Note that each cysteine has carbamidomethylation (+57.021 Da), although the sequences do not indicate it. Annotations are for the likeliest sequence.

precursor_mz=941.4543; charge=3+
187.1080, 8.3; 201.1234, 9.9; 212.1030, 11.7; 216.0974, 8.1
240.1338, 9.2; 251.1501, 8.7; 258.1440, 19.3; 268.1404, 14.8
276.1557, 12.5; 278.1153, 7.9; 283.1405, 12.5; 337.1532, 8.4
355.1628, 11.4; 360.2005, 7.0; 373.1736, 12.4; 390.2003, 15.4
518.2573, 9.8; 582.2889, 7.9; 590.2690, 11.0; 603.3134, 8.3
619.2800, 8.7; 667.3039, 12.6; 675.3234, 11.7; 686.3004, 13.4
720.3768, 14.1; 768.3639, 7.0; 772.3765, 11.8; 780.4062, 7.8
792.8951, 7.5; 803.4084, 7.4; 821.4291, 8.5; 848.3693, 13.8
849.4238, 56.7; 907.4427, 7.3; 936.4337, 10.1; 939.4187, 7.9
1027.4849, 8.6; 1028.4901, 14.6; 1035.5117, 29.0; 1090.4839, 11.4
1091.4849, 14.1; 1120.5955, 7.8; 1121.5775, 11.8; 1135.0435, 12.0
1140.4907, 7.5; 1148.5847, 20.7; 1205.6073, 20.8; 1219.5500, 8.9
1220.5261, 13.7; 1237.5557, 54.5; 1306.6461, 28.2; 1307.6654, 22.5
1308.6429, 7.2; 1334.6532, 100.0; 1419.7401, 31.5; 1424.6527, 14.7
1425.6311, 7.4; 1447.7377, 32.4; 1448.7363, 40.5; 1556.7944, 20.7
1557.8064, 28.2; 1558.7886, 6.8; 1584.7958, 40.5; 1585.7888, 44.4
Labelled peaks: none
Candidate sequences: no reliable match

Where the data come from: The peptides come from proteins digested with trypsin. These are HCD spectra acquired on Q Exactive.